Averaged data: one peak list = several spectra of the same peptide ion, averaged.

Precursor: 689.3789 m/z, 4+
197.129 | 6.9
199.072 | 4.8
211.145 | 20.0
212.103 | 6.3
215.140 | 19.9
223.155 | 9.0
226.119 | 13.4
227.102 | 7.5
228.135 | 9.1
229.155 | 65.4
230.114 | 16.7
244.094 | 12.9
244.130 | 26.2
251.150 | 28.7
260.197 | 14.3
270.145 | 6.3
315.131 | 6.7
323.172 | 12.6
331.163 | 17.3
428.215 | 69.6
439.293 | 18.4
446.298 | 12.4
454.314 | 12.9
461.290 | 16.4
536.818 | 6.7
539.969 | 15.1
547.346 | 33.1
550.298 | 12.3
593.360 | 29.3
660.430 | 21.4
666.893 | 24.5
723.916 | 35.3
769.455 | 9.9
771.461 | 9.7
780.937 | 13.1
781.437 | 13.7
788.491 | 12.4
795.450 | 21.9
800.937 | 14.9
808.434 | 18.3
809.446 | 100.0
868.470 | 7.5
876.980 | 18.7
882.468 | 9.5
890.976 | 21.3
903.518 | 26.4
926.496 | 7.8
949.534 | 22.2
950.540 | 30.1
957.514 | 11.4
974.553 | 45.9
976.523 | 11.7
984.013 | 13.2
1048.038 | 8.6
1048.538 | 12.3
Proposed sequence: RALIVTDRFLFNNGYADQITSVLK, confident
Organism: Escherichia coli; Residues the ladder does not order: R1-I4, V5-D7, R8-F9, S21-V22, L23-K24
Peak annotations:
y4-NH3++	215.140
internal DQ	244.094
y2	260.197
internal ADQ	315.131
internal ADQI	428.215
y4	446.298
b4	454.314
b9++	536.818
b14+++	539.969
y5	547.346
b10++	593.360
y6	660.430
b11++	666.893
b12++	723.916
b7	769.455
y7-NH3	771.461
b13++	780.937
b13++ isotope	781.437
y7	788.491
b14-NH3++	800.937
b14++	809.446
b15-NH3++	882.468
b15++	890.976
y8	903.518
b16++	926.496
y9	974.553
b17++	984.013
b18++	1048.038
b18++ isotope	1048.538

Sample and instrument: This sample is of Escherichia coli origin. The fragments were produced by HCD.